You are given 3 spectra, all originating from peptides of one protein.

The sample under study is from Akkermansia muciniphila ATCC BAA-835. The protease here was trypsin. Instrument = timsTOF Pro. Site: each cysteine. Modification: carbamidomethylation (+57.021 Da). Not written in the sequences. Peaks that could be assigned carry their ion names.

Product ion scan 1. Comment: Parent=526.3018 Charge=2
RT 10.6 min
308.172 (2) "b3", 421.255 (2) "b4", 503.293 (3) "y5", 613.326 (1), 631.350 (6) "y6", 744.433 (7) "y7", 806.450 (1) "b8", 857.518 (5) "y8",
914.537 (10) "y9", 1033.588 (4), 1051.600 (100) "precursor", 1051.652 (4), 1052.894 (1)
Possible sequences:
1. HGLIQSAVAR (0.99)

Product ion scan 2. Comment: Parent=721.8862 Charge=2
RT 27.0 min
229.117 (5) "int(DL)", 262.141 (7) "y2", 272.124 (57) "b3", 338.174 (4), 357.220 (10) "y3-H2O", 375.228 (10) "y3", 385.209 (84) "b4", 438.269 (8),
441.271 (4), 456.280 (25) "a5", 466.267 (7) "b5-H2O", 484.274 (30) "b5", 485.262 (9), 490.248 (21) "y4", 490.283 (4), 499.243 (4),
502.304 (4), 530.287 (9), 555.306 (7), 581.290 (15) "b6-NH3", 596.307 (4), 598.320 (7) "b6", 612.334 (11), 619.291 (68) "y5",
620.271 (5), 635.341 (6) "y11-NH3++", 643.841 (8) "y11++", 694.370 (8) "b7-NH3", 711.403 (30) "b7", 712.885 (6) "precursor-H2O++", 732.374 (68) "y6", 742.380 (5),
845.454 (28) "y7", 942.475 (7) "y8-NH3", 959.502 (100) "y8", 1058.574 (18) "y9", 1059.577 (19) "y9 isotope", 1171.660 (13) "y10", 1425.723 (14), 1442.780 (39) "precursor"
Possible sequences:
1. GVDLVNLLEDIDK (0.99)

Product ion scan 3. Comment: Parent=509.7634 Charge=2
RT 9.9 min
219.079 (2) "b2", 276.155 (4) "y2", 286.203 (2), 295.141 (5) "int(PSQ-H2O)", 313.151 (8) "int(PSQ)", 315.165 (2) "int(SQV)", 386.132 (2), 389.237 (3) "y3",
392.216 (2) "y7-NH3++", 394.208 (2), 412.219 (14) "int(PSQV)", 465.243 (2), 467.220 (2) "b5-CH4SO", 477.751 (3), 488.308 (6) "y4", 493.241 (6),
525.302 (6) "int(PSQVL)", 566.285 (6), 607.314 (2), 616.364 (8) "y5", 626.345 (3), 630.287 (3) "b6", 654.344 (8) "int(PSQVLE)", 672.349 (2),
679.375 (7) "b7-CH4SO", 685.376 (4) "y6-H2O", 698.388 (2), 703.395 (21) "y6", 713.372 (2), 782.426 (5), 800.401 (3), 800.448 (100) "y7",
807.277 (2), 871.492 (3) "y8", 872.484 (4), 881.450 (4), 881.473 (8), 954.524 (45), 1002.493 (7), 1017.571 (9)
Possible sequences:
1. M[+15.9949]APSQVLEK (0.99)

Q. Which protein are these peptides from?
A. Ribosome-binding factor A (rbfA, B2UQQ2).

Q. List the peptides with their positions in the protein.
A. MAPSQVLEK (55-63), HGLIQSAVAR (68-77), GVDLVNLLEDIDK (98-110).

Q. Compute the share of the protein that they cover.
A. 26% of the protein: 32 of 125 residues.